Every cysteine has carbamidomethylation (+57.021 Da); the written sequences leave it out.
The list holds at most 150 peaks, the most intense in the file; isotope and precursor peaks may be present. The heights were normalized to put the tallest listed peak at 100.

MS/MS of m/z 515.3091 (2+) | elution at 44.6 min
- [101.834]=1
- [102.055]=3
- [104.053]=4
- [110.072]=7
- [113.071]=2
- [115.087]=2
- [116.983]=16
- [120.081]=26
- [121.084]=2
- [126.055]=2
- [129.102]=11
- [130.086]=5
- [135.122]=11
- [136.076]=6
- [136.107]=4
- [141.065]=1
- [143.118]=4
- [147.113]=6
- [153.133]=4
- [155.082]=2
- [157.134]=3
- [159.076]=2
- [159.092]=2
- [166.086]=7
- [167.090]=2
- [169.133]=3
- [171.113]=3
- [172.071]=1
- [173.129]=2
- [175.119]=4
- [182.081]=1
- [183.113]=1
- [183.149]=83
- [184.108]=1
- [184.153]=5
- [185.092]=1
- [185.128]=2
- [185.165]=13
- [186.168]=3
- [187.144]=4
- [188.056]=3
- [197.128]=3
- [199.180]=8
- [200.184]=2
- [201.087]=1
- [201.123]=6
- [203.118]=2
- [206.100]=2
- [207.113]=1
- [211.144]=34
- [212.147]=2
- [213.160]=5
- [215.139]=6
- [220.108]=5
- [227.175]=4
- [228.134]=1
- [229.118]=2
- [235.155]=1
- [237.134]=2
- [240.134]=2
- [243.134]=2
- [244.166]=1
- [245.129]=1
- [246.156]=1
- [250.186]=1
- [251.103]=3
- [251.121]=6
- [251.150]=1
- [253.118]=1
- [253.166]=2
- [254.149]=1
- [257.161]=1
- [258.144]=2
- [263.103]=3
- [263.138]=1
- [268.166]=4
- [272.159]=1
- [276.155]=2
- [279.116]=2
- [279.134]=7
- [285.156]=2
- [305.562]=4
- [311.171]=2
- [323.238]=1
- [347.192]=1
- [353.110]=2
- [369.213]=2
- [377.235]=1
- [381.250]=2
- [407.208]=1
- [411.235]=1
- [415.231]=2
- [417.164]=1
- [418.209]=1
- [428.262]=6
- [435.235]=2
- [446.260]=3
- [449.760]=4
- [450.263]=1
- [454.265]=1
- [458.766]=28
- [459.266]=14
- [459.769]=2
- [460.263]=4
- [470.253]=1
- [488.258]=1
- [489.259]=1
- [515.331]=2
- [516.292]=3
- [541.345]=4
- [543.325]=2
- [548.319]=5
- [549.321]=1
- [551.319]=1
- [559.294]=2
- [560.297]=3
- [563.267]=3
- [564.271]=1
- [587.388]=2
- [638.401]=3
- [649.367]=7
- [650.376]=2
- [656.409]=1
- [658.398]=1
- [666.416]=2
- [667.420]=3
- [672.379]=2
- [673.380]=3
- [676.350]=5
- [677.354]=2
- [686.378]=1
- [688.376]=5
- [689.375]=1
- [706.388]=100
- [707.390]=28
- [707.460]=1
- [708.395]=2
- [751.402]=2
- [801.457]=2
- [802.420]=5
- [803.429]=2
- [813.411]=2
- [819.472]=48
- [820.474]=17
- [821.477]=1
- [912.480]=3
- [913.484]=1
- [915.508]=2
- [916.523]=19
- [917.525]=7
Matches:
1. IPIGTLRPY (99%)
PTMs: none
Precursor mass error: +1.7 ppm
Cleavages seen: 8 of 8
From protein: Lactotransferrin (Ltf, P08071)
Residues: 145-153
Taxon: Mus musculus
Precursor neutral mass: 1028.604 Da
Specificity: one end was not made by the enzyme
Assignments: 182.08: y(1) | 279.13: y(2) | 435.24: y(3) | 548.32: y(4) | 649.37: y(5) | 706.39: y(6) | 819.47: y(7) | 916.52: y(8) | 458.77: y(8)++ | 211.14: b(2) | 381.25: b(4) | 418.21: y(3)-NH3 | 688.38: y(6)-H2O | 801.46: y(7)-H2O | 449.76: y(8)-H2O++ | 183.15: a(2) | 141.07: int GT-H2O | 143.12: int IG-CO | 159.08: int GT | 171.11: int IG | 187.14: int TL-CO | 197.13: int TL-H2O | 215.14: int TL | 254.15: int IGT-H2O | 268.17: int PIG | 272.16: int IGT | 369.21: int PIGT | 428.26: int GTLR | 638.40: int PIGTLR | 136.08: Imm-Y | 184.15: a(2) isotope | 212.15: b(2) isotope | 450.26: y(8)-H2O++ isotope | 459.27: y(8)++ isotope | 459.77: y(8)++ 2nd isotope | 549.32: y(4) isotope | 650.38: y(5) isotope | 689.38: y(6)-H2O isotope | 707.39: y(6) isotope | 708.40: y(6) 2nd isotope | 820.47: y(7) isotope | 821.48: y(7) 2nd isotope | 917.53: y(8) isotope

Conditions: Species: Mus musculus. The digestion used trypsin. Which fragmentation method? HCD.